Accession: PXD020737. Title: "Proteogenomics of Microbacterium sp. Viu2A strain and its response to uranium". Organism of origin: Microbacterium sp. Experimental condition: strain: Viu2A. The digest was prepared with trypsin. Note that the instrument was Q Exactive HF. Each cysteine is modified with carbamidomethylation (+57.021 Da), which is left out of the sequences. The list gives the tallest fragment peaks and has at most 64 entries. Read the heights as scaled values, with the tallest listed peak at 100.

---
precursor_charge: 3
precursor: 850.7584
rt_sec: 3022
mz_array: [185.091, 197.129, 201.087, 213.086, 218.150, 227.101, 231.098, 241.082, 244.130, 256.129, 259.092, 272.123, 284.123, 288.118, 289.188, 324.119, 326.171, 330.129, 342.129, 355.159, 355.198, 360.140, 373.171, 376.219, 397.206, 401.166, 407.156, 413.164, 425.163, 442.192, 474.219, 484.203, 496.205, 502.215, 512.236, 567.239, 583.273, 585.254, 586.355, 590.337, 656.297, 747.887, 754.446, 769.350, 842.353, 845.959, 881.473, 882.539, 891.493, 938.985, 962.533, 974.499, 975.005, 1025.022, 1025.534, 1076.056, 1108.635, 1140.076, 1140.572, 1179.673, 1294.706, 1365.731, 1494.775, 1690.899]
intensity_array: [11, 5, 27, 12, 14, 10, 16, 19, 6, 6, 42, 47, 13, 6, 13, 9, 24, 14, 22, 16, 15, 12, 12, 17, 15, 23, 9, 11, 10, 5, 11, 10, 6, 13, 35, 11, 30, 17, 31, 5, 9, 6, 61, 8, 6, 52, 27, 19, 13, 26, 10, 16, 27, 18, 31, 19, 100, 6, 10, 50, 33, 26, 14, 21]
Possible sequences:
* AAEETTADAPVEADAPEKPAPLSAAK (99%)
Calculated monoisotopic mass: 2549.2497 Da
Intensity explained: 87%
Neutral mass: 2549.253 Da
Peaks accounted for: 218.150 y2+, 289.188 y3+, 376.219 y4+, 586.355 y6+, 754.446 y8+, 882.539 y9+, 1108.635 y11+, 1179.673 y12+, 590.337 y12++, 1294.706 y13+, 1365.731 y14+, 1494.775 y15+, 747.887 y15++, 1690.899 y17+, 845.959 y17++, 881.473 y18++, 938.985 y19++, 974.499 y20++, 1025.022 y21++, 1140.076 y23++, 272.123 b3+, 401.166 b4+, 502.215 b5+, 484.203 b5-H2O+, 585.254 b6-H2O+, 842.353 b9-H2O+, 244.130 a3+, 373.171 a4+, 474.219 a5+, 197.129 internal PV, 201.087 internal AE, 213.086 internal ET-H2O, 227.101 internal PE, 231.098 internal ET, 241.082 internal EE-H2O, 259.092 internal EE, 284.123 internal DAP, 288.118 internal TAD, 326.171 internal PVE, 330.129 internal AEE, 342.129 internal EET-H2O, 355.159 internal ADAP, 355.198 internal PEK, 360.140 internal EET, 397.206 internal APVE, 413.164 internal DAPE, 512.236 internal PVEAD, 583.273 internal PVEADA, 975.005 y20++ isotope, 1140.572 y23++ isotope